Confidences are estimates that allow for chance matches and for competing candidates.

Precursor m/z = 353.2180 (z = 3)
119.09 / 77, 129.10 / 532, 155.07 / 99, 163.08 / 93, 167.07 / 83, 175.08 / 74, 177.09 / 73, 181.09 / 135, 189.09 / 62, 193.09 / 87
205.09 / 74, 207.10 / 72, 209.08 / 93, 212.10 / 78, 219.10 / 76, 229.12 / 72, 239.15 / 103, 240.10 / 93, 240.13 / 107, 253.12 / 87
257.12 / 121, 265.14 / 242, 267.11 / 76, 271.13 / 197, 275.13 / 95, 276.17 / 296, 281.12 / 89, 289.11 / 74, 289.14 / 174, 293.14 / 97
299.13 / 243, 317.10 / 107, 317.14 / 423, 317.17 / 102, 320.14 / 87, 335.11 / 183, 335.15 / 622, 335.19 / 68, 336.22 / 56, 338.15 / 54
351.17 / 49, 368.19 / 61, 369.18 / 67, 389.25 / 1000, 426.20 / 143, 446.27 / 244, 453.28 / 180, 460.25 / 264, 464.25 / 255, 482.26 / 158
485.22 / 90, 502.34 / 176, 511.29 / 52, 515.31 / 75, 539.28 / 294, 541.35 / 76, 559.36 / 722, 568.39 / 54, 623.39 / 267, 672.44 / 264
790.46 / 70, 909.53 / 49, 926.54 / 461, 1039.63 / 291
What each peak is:
240.10: b2-H2O
368.19: b3-H2O
369.18: b3-NH3
389.25: y3
482.26: b4-NH3
502.34: y4
539.28: b5-NH3
541.35: y5-H2O
559.36: y5
672.44: y6
926.54: b8
Best match: QEKLGLTRI (99%)
PTMs: none; Chemical formula: C46H84N14O14; Precursor error: +2.9 ppm; Intensity explained: 31%; Bonds covered: 5 of 8; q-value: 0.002; Protein: ADP-ribosylation factor 6 (ARF6, P62330); Location: 136-144; Neutral mass: 1056.632 Da

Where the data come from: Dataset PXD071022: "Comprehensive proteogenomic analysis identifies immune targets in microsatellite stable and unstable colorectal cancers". Sample species: Homo sapiens. Experimental condition: material: primary tumor tissue (large intestine); clinical group: mucinous adenocarcinoma; extract: HLA class I peptides (W6/32 immunoprecipitation). The samples were not digested with a protease. Mass spectrometer used: Orbitrap Ascend.